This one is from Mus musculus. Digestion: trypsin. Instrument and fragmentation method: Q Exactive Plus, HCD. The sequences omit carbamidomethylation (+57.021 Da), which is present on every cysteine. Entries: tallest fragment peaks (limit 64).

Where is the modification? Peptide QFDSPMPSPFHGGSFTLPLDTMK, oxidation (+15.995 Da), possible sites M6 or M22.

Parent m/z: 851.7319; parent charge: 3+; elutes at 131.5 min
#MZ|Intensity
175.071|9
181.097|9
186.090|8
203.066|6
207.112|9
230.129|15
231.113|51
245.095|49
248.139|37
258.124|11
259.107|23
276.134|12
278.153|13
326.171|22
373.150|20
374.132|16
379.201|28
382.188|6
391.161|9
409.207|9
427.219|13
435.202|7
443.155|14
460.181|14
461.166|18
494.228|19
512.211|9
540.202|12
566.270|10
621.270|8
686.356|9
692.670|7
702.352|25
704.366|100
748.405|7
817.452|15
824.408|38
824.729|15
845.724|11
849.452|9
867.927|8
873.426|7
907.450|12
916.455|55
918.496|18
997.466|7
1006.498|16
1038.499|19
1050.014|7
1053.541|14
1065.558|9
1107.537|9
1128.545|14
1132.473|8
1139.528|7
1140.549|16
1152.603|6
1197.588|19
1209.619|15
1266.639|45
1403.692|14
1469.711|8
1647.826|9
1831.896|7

When tested against y(6) at 704.366, y(17)^2 at 916.455 and y(12) at 1266.639, the placement at M6 holds and the placement at M22 does not. The modification sits at M6, so the peptide is QFDSPM(ox)PSPFHGGSFTLPLDTMK.

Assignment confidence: near certain, 99%
Annotation: y(2) at 278.153, y(3) at 379.201, y(4) at 494.228, y(6) at 704.366, y(7) at 817.452, y(8) at 918.496, y(9) at 1065.558, y(10) at 1152.603, y(11) at 1209.619, y(12) at 1266.639, y(13) at 1403.692, y(13)^2 at 702.352, y(15) at 1647.826, y(15)^2 at 824.408, y(16)^2 at 867.927, y(17) at 1831.896, y(17)^2 at 916.455, y(19)^2 at 1038.499, y(21)^2 at 1139.528, b(2) at 276.134, b(3) at 391.161, y(3)-H2O^2 at 181.097, y(6)-H2O at 686.356, y(17)-H2O^2 at 907.450, y(19)-CH4SO^2 at 1006.498, b(2)-H2O at 258.124, b(2)-NH3 at 259.107, b(3)-H2O at 373.150, b(3)-NH3 at 374.132, b(4)-H2O at 460.181, b(4)-NH3 at 461.166, b(10)-H2O at 1132.473, a(2) at 248.139, p-H2O^3 at 845.724, internal DS-CO at 175.071, internal DS at 203.066, internal PM(ox) at 245.095, internal PLD at 326.171, internal PFH at 382.188, internal PLDT at 427.219, internal PSPFH at 566.270